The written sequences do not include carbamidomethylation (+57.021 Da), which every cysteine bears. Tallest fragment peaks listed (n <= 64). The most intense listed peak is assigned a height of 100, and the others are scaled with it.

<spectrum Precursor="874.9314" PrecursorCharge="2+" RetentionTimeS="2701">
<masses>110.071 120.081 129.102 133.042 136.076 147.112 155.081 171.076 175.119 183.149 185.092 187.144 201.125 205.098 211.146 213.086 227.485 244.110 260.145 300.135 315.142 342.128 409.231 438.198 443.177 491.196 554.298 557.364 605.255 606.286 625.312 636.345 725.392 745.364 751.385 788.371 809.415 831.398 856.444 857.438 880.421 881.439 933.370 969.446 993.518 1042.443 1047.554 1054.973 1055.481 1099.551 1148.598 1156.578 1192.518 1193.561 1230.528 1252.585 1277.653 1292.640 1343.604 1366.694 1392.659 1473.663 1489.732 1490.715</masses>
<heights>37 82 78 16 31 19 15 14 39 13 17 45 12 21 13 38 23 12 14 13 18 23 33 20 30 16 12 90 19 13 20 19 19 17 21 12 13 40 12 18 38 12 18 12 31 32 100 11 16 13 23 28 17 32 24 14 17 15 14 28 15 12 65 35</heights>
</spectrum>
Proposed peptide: MKPDETPMFDPSLLK
How sure: 99%
Alternative assignments: -
Chemical formula: C78H125N17O24S2
Theoretical neutral mass: 1747.8525 Da
Bonds covered: 8 of 14
From protein: Glucosamine 6-phosphate N-acetyltransferase (GNPNAT1, Q08DV2)
Location: 1-15
Taxon: Bos taurus
Neutral mass: 1747.848 Da
Order not shown by the fragments: P7-D10, P11-L14
Fragment matches: 120.081 F immonium, 129.102 y1-H2O, 147.112 y1, 260.145 b2, 342.128 int PDE, 443.177 int PDET, 491.196 int PMFD, 557.364 y5, 745.364 y13++, 809.415 y14++, 1047.554 y9, 1148.598 y10, 1192.518 b10, 1277.653 y11, 1392.659 y12, 1489.732 y13

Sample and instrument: The sample was taken from Bos taurus. Conditions of this sample: strain: Holstein; material: rumen epithelium. Enzyme used for proteolysis: trypsin. The instrument in this experiment was Q Exactive HF; ions were fragmented by HCD.